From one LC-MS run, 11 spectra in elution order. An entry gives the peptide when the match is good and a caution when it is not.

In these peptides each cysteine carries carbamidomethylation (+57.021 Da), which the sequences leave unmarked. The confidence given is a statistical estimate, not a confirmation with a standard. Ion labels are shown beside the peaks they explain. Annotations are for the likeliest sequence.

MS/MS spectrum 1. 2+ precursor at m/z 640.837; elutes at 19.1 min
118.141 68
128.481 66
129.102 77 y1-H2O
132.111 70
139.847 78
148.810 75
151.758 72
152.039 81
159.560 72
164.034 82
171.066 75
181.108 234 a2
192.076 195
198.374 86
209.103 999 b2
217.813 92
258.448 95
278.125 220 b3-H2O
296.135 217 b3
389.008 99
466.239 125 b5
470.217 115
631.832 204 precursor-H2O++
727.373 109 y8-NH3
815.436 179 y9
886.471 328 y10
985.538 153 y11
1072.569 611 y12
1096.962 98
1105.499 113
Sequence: AHSVAAQGGVNAAK
Estimated confidence: very likely
Modifications: none
Elemental formula: C53H89N19O18

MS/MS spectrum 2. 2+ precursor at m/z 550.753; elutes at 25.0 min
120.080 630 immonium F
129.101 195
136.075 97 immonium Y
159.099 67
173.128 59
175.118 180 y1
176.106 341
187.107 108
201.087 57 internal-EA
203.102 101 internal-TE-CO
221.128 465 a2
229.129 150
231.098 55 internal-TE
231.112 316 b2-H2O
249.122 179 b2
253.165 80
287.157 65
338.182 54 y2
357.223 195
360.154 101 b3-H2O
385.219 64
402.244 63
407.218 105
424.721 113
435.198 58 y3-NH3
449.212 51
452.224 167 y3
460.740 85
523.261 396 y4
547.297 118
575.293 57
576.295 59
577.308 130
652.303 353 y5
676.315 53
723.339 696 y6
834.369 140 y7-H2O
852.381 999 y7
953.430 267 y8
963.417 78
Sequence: FTEAEANYR
Estimated confidence: near certain
Modifications: none
Elemental formula: C48H69N13O17

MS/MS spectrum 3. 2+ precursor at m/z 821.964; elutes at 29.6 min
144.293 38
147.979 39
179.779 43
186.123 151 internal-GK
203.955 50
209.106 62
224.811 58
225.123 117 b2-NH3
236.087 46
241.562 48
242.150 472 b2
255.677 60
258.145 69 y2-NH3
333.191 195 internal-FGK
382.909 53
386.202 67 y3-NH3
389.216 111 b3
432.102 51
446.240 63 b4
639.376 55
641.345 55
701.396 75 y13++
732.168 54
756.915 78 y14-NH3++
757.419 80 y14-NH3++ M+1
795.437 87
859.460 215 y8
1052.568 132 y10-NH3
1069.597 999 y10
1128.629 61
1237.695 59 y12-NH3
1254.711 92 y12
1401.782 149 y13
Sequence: IQFGKPIGGTQLQQK
Estimated confidence: very likely
Modifications: none
Elemental formula: C74H123N21O21

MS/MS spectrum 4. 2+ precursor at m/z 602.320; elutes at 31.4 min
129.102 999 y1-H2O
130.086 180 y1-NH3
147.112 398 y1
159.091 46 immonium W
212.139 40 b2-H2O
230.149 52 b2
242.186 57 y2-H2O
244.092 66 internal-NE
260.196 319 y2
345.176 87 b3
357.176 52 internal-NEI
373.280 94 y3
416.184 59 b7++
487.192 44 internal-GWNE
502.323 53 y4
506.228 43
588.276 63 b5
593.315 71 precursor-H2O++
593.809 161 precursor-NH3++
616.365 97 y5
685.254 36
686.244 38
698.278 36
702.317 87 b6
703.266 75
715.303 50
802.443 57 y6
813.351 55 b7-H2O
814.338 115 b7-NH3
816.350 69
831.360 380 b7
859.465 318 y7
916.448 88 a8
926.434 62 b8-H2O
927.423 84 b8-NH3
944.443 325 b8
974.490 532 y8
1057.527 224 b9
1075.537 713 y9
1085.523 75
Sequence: KTDGWNEILK
Estimated confidence: near certain
Modifications: none
Elemental formula: C54H86N14O17

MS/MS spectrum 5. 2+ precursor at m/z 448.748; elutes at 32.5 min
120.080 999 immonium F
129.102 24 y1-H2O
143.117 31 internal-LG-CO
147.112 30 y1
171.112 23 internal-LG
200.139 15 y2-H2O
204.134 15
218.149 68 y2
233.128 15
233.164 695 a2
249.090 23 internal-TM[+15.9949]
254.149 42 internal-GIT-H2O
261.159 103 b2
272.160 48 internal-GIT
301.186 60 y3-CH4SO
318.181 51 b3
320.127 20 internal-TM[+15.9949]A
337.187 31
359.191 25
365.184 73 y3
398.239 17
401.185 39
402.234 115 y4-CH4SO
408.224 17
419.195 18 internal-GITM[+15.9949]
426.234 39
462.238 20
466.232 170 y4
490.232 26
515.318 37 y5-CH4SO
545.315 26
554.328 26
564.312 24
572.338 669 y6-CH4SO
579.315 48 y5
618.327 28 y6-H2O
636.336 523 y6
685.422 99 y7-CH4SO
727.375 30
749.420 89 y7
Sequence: FLGITM[+15.9949]AK
Estimated confidence: near certain
Modifications: oxidation on M6
Elemental formula: C41H69N9O11S

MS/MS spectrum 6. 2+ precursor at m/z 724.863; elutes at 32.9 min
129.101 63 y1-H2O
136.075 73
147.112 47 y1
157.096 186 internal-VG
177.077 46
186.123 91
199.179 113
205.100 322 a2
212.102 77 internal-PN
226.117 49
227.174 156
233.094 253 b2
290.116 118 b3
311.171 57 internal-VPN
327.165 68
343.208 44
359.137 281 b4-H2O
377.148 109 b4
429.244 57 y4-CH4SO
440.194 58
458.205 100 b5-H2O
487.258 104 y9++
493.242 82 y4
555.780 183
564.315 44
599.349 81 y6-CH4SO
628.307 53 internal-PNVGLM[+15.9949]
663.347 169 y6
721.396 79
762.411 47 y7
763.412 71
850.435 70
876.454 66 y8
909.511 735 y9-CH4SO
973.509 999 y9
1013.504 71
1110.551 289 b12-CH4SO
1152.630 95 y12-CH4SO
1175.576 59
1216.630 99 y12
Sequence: TMGSVPNVGLM[+15.9949]AQK
Estimated confidence: near certain
Modifications: oxidation on M11
Elemental formula: C60H105N17O20S2

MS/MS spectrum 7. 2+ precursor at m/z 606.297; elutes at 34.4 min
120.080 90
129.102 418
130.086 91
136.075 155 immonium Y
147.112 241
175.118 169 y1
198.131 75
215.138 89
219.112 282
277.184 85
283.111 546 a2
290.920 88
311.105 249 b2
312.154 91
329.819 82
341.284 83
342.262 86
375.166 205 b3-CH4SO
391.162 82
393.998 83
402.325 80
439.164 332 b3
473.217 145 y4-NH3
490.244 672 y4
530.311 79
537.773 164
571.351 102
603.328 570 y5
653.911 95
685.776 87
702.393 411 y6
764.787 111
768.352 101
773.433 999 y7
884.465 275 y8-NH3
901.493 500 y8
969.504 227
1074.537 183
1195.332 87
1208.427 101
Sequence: M[+15.9949]YQAVLPSMR
Estimated confidence: near certain
Modifications: oxidation on M1
Elemental formula: C52H86N14O15S2

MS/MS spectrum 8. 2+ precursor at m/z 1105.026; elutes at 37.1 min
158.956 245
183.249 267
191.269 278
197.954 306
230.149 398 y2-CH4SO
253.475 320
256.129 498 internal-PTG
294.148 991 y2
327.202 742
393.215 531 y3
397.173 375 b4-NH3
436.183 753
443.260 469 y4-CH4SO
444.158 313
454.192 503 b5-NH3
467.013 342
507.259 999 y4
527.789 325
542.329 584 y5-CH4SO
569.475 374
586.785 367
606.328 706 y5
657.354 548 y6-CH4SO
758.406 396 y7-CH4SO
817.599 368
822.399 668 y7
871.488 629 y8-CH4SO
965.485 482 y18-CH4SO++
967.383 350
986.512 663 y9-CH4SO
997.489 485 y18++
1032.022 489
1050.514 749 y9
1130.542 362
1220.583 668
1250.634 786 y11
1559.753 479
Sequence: QSPTGVQM[+15.9949]NSIDLTDVNVM[+15.9949]K
Estimated confidence: very likely
Modifications: oxidation on M8 and oxidation on M19
Elemental formula: C90H153N25O35S2

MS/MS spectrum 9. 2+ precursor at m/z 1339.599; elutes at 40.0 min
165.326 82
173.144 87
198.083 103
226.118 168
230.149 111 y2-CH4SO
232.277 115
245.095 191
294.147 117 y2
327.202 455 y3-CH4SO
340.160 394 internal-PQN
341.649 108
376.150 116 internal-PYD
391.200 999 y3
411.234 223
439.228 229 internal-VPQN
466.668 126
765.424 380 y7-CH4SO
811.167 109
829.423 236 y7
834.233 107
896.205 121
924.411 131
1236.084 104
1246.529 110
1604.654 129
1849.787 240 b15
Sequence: WPYDYSNPNHDVDFVPQNVPM[+15.9949]K
Estimated confidence: toss-up

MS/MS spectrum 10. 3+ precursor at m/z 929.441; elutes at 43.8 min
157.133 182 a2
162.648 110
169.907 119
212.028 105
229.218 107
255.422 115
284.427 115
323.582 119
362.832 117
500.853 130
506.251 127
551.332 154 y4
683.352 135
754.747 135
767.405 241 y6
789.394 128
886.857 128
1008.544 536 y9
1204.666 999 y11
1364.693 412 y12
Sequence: AIDNEFSGNM[+15.9949]IDVCPVGALTDKTFR
Estimated confidence: toss-up

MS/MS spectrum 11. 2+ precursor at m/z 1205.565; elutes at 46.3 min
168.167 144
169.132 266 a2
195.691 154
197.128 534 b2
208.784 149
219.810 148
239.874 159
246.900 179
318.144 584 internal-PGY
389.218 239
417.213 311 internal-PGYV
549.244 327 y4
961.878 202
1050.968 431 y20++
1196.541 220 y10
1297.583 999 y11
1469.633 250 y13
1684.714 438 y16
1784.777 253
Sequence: VPIPGYVGASGDTYANLADMENR
Estimated confidence: very likely
Modifications: none
Elemental formula: C104H160N28O36S

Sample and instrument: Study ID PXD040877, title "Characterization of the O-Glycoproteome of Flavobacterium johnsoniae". The sample analysed here came from Flavobacterium johnsoniae UW101. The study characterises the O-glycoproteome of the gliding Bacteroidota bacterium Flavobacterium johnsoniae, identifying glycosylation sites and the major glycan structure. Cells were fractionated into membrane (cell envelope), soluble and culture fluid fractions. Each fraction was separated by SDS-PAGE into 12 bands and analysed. The sample: strain: UW101; extract: SDS-PAGE gel bands, trypsin digest. The proteins underwent trypsin digestion. The experiment used Orbitrap Fusion Lumos as its mass spectrometer.